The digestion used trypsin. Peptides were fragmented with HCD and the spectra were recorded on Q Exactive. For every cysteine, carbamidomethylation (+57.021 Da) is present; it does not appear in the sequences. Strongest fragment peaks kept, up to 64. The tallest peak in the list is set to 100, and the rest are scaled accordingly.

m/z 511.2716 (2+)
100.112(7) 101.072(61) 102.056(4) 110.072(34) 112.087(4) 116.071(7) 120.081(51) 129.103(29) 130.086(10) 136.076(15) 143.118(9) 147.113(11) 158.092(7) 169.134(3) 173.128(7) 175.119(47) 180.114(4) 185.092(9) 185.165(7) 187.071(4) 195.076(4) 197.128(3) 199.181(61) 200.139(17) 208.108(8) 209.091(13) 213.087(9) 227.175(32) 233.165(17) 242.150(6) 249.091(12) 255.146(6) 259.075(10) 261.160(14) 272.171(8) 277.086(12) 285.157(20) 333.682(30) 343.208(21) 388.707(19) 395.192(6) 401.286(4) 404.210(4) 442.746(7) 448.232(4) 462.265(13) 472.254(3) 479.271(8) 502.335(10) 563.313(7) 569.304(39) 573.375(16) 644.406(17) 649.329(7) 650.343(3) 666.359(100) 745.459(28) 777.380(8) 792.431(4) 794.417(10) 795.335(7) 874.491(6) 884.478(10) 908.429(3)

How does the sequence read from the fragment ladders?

The precursor at m/z 511.2716 with charge 2+ has a neutral mass of 1020.529 Da.

The y series is read from the C-terminus and starts from water plus a proton (19.018):
y1 175.119: +156.101 = R
y3 401.286: +226.167 = perhaps L/I + L/I
y4 502.335: +101.049 = T
y5 573.375: +71.040 = A
y6 644.406: +71.031 = A
y7 745.459: +101.053 = T
y8 874.491: +129.032 = E
MH+ minus the last y ion: 147.04 = M(+15.99)

Partial sequence: M[Oxidation]ETAAT<226.167>R.

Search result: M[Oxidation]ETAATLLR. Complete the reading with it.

The gap of 226.167 is LL, calculated 226.168.
Whole peptide: calculated 1020.527 Da, measured 1020.529.

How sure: very strong, 99%
Fragment ions: 175.119 y1 +R, 401.286 y3 +LL, 502.335 y4 +T, 573.375 y5 +A, 644.406 y6 +A, 745.459 y7 +T, 874.491 y8 +E, 277.086 b2 +M[Oxidation]E, 158.092 y1-NH3, 213.087 b2-CH4SO, 259.075 b2-H2O, 249.091 a2, 479.271 precursor-CH4SO++, 102.056 Imm-E, 112.087 Imm-R-NH3